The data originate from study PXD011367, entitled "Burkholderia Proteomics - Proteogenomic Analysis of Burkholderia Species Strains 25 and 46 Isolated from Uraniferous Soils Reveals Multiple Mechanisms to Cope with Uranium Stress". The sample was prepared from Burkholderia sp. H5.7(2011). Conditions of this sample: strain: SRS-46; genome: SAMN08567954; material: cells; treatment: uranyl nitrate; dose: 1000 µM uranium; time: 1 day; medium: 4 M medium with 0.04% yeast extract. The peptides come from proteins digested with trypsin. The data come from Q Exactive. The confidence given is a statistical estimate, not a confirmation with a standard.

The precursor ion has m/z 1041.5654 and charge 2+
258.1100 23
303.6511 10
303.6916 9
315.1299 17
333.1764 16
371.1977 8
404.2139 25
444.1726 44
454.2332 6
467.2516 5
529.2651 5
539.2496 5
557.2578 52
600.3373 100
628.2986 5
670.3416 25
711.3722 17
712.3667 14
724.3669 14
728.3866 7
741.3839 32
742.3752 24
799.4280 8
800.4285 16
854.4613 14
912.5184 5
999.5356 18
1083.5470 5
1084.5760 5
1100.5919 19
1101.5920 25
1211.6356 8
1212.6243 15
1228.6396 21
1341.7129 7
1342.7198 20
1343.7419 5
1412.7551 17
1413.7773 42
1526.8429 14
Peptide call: DAQELIALQASLTQPVAE(+57.02)K (prob. 0.75)
Neutral mass: 2081.116 Da
Fragment matches: [(258.1100, "internal-QE"), (315.1299, "b3"), (333.1764, "y2"), (404.2139, "y3"), (444.1726, "b4"), (529.2651, "a5"), (539.2496, "b5-H2O"), (557.2578, "b5"), (600.3373, "y5"), (670.3416, "b6"), (711.3722, "y6-NH3"), (728.3866, "y6"), (741.3839, "b7"), (854.4613, "b8"), (1100.5919, "y10"), (1101.5920, "y10 M+1"), (1211.6356, "y11-NH3"), (1228.6396, "y11"), (1412.7551, "y13")]